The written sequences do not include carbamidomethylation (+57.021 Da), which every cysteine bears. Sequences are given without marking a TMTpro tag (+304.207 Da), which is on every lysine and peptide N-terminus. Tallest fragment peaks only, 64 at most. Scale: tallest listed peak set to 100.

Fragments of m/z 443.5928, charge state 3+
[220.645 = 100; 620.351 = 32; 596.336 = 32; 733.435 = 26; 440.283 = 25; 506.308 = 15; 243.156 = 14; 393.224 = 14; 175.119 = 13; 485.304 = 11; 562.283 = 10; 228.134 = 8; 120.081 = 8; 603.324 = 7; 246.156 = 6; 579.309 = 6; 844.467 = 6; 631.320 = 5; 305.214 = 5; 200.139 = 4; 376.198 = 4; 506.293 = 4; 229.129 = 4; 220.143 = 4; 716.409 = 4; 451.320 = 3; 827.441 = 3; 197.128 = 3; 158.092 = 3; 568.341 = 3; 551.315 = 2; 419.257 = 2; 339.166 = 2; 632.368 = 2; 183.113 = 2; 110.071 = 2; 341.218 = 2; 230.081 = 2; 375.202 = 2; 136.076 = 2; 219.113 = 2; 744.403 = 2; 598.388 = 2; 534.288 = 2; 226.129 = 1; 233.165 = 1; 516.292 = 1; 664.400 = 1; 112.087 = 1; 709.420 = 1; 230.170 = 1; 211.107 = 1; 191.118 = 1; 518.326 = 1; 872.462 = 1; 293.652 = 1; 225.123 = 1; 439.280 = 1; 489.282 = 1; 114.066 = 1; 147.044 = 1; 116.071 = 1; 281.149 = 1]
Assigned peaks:
175.119 → y1
246.156 → y2
393.224 → y3
506.308 → y4
620.351 → y5
733.435 → y6
596.336 → b2
709.420 → b3
158.092 → y1-NH3
229.129 → y2-NH3
376.198 → y3-NH3
489.282 → y4-NH3
603.324 → y5-NH3
716.409 → y6-NH3
844.467 → y7-NH3
579.309 → b2-NH3
440.283 → a1
568.341 → a2
191.118 → internal-FA-CO
200.139 → internal-LN-CO
219.113 → internal-FA
228.134 → internal-LN
341.218 → internal-LNL
375.202 → internal-NLF
112.087 → immonium R-NH3
120.081 → immonium F
136.076 → immonium Y
305.214 → intact tag
Likeliest peptide: YQLNLFAR
Confidence in the match: 99%
Also possible: none
Modifications: only the fixed ones
Chemical formula: C56[13C]7H98N14[15N]2O15
Precursor mass error: -0.6 ppm
Intensity explained: 55%
Precursor neutral mass: 1327.757 Da
Residues whose order the peaks leave open: Y1-Q2

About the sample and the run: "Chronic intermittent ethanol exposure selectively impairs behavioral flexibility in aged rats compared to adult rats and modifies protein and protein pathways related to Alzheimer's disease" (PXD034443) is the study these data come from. The sample was obtained from Rattus norvegicus. Protease for the digest: trypsin. Source instrument: Q Exactive HF.